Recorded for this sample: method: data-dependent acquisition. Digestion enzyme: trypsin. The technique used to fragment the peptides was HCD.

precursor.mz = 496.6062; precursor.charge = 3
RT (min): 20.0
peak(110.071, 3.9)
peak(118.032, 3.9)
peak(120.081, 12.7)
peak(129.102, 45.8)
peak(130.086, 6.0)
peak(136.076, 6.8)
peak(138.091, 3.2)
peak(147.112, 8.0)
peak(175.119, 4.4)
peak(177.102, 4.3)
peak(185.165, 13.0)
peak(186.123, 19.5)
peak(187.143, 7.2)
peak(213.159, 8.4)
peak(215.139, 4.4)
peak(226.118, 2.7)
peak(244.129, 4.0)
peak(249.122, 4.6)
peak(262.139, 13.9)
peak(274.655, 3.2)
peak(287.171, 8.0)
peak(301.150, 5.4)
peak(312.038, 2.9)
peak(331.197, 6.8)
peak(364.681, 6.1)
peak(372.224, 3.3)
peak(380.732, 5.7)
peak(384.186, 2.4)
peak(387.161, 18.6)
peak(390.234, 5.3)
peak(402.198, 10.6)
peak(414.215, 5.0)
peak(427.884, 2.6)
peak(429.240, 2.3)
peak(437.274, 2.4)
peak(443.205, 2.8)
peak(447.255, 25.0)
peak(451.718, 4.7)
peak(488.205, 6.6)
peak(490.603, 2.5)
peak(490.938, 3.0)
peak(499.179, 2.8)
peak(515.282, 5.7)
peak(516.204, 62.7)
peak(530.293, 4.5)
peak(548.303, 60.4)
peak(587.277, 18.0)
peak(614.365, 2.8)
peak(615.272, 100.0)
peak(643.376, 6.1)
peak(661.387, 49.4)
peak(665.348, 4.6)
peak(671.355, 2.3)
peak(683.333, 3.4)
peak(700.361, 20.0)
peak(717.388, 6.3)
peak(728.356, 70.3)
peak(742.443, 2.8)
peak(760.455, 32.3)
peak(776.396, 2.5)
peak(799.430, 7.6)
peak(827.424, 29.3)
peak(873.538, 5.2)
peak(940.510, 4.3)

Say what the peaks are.
- y1, 147.11
- y2, 262.14
- y3, 390.23
- y4, 447.26
- y5, 548.30
- y5 2+, 274.66
- y6, 661.39
- y6 2+, 331.20
- y7, 760.46
- y7 2+, 380.73
- y8, 873.54
- y8 2+, 437.27
- b3, 387.16
- b4, 516.20
- b5, 615.27
- b6, 728.36
- b6 2+, 364.68
- b7, 827.42
- b7 2+, 414.22
- b8, 940.51
- b12 2+, 671.36
- y1-H2O, 129.10
- y1-NH3, 130.09
- y2-H2O, 244.13
- y3-H2O, 372.22
- y4-H2O, 429.24
- y5-H2O, 530.29
- y6-H2O, 643.38
- y7-H2O, 742.44
- b4-NH3, 499.18
- a4, 488.21
- a5, 587.28
- a6, 700.36
- a7, 799.43
- parent-H2O 3+, 490.60
- internal VI-CO, 185.17
- internal GK, 186.12
- internal LT-CO, 187.14
- internal VI, 213.16
- internal LT, 215.14
- internal TGK, 287.17
- internal GKD, 301.15
- internal TGKD, 402.20
- parent-H2O 3+ iso1, 490.94

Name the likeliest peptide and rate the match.
1. RDDEVIVLTGKDK (prob. 0.99)

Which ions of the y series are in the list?
y1, y2, y3, y4, y5, y6, y7 and y8.

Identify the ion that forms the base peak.
The peak at m/z 615.272 comes from b5, that is, the first 5 residues (RDDEV), charge 1+.

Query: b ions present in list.
b3, b4, b5, b6, b7, b8 and b12.

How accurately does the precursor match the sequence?
The m/z should be 496.6070 in theory, so the error is -1.6 ppm.